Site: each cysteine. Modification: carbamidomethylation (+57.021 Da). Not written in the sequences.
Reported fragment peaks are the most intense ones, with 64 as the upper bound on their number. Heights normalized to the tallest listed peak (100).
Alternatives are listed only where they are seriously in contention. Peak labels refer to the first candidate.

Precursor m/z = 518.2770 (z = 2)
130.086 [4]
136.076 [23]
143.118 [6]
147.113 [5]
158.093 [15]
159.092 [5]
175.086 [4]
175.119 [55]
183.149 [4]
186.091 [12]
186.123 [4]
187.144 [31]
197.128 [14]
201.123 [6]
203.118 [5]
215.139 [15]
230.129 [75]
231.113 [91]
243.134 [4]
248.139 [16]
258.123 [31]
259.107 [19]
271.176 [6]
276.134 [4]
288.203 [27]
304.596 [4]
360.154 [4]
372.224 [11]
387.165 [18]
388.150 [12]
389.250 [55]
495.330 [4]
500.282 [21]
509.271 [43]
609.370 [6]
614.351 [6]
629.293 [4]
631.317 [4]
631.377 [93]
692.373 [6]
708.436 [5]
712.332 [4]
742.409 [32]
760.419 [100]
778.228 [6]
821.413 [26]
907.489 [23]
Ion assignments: 158.093 y1-NH3; 175.119 y1; 187.144 int. TL-CO; 197.128 int. TL-H2O; 215.139 int. TL; 243.134 int. EL; 248.139 a2; 258.123 b2-H2O; 259.107 b2-NH3; 271.176 y2-NH3; 276.134 b2; 288.203 y2; 372.224 y3-NH3; 387.165 b3-H2O; 388.150 b3-NH3; 389.250 y3; 500.282 y4-H2O; 509.271 p-H2O^2; 614.351 y5-NH3; 629.293 b5-H2O; 631.377 y5; 742.409 y6-H2O; 760.419 y6; 907.489 y7
Best candidate: QFELETLR
ID confidence: 99%
Elemental formula: C46H74N12O15; Calculated mass: 1034.5397 Da; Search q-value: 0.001; Neutral mass: 1034.539 Da

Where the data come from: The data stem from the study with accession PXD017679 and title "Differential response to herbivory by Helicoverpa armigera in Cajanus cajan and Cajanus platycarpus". The origin of the sample is Cajanus cajan. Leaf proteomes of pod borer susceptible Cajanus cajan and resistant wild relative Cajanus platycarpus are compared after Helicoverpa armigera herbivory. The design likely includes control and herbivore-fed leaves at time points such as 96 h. Experimental condition: material: leaf. Protease: trypsin. The peptides were measured on Q Exactive HF.